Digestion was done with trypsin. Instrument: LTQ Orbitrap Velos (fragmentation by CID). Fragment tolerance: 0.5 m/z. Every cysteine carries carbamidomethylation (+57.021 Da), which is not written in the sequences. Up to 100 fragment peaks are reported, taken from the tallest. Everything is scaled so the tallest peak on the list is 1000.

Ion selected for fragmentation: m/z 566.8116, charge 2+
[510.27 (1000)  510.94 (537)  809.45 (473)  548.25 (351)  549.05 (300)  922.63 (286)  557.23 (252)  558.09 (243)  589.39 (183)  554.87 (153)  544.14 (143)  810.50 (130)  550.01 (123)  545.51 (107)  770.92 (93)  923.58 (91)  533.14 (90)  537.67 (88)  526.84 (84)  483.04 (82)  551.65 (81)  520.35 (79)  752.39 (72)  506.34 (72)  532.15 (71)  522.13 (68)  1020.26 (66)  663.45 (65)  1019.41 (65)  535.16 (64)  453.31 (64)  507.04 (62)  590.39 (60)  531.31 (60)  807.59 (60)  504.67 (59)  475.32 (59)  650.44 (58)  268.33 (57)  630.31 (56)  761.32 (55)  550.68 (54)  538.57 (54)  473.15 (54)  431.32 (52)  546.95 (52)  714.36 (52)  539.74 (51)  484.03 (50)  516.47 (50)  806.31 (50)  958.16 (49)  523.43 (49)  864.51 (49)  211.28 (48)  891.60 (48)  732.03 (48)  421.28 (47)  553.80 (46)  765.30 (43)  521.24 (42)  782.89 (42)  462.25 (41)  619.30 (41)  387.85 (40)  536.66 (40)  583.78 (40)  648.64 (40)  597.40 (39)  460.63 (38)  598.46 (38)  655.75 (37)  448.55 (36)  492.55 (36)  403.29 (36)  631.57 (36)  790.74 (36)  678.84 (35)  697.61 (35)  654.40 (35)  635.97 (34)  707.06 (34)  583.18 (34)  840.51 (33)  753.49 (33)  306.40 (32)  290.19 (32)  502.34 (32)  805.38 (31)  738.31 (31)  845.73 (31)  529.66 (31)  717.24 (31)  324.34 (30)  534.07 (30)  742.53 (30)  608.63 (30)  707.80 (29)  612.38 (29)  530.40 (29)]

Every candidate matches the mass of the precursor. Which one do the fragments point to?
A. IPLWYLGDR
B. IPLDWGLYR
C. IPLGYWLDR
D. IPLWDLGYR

The answer is C. Matched b and y ions by option: 9 for A, 7 for B, 12 for C and 8 for D.

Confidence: 0.99
Ion assignments:
- 510.27: y8^2
- 809.45: y6
- 922.63: y7
- 589.39: y4
- 810.50: y6+i
- 923.58: y7+i
- 752.39: y5
- 590.39: y4+i
- 211.28: b2
- 403.29: y3
- 753.49: y5+i
- 290.19: y2
- 324.34: b3